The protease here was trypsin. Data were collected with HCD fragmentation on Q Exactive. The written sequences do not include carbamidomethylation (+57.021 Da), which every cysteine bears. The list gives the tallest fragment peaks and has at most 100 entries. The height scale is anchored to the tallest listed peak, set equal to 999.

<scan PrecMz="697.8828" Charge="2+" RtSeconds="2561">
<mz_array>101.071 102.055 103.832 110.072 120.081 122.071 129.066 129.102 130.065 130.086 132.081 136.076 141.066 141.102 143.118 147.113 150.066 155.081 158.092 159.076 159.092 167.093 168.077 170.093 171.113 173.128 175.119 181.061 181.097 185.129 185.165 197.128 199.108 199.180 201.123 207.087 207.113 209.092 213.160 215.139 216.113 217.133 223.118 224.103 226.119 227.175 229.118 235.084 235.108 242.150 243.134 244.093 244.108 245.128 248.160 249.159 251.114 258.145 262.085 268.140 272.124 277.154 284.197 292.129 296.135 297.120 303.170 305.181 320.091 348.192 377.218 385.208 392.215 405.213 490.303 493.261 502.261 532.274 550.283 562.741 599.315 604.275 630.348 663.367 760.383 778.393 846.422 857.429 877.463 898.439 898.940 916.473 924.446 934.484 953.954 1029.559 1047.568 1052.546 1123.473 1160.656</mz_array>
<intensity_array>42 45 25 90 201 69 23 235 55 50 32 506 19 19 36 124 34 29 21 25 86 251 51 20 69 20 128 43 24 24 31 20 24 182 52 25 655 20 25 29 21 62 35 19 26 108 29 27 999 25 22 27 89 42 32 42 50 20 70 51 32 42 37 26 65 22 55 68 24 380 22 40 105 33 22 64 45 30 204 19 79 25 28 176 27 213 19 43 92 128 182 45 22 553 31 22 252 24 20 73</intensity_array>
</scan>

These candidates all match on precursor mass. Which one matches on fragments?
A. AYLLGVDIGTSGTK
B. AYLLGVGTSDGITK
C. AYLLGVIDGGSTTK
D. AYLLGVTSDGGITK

AYLLGVDIGTSGTK, listed as A. Matched b and y ions: 14 for A, 9 for B, 11 for C and 9 for D.

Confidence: confident, 99%
Annotation:
y1 147.113
y2 248.160
y3 305.181
y4 392.215
y5 493.261
y6 550.283
y7 663.367
y8 778.393
y9 877.463
y10 934.484
y11 1047.568
y12 1160.656
b2 235.108
b3 348.192
y1-H2O 129.102
y1-NH3 130.086
y6-H2O 532.274
y8-H2O 760.383
y10-H2O 916.473
y11-H2O 1029.559
a2 207.113
internal-GT-H2O 141.066
internal-LG-CO 143.118
internal-GT 159.076
internal-LG 171.113
internal-LL-CO 199.180
internal-DI-CO 201.123
internal-LL 227.175
internal-DI 229.118
internal-YL-CO 249.159
internal-GVD 272.124
internal-YL 277.154
internal-LLG 284.197
internal-LGVD 385.208
Y immonium 136.076